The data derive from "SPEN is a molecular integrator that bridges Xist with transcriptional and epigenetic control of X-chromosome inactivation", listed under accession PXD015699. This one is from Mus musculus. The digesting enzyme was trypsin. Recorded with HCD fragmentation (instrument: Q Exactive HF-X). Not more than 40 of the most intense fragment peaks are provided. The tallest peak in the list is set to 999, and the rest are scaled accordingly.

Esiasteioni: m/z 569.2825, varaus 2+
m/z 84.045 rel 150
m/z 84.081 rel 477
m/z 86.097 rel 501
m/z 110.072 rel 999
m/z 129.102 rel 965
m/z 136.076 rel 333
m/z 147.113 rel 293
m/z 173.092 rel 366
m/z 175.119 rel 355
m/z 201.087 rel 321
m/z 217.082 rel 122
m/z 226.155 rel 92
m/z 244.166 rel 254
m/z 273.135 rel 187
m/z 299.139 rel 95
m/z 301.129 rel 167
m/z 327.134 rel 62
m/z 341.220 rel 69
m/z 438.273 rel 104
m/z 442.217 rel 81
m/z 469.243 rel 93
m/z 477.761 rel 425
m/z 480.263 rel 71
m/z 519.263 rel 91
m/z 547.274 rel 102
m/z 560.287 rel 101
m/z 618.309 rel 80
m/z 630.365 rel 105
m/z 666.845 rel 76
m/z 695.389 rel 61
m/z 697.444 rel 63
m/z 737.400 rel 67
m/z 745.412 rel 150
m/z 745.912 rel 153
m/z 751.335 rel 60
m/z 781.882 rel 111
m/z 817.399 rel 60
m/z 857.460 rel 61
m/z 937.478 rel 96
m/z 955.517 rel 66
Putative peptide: AEAEEKWFK
Match confidence: strong
Monoisotopic mass: 1136.5502 Da
Precursor mass error: +0.2 ppm
Bonds covered: 4 of 8
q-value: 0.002
Observed mass: 1136.550 Da
Order taken from the database: A1-E2, A3-E4, E5-K6, W7-F8
What each peak is: 84.045: E-H2O immonium | 84.081: K-NH3 immonium | 129.102: y(1)-H2O | 147.113: y(1) | 173.092: a(2) | 201.087: b(2) | 469.243: y(7)^2+ | 480.263: y(3) | 737.400: y(5) | 937.478: y(7)